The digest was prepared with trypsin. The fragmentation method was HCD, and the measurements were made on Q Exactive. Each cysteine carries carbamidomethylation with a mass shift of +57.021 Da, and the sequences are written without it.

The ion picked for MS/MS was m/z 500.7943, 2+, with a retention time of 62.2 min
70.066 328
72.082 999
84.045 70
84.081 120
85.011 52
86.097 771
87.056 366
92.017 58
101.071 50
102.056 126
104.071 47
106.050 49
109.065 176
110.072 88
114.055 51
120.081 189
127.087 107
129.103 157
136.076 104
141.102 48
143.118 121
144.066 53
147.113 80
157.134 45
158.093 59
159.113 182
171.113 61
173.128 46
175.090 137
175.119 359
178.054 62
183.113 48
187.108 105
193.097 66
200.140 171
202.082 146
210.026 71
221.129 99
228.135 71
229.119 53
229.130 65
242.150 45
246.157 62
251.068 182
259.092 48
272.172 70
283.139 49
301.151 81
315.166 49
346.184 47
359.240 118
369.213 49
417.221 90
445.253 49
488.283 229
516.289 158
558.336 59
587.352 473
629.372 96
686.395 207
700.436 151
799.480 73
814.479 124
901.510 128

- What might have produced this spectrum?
  1. VSNIVELAR: 99%

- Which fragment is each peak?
  72.082: immonium V; 86.097: immonium L/I; 587.352: y5; 87.056: immonium N; 175.119: y1; 488.283: y4; 159.113: a2; 200.140: int NI-CO; 700.436: y6; 202.082: int SN; 901.510: y8; 102.056: immonium E; 814.479: y7; 359.240: y3; 187.108: b2; 301.151: b3; 228.135: int NI; 84.045: immonium E-H2O; 229.130: y2-NH3; 246.157: y2; 158.093: y1-NH3; 229.119: int VE; 315.166: int SNI; 283.139: b3-H2O

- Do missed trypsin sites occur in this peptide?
  Missed cleavages: none.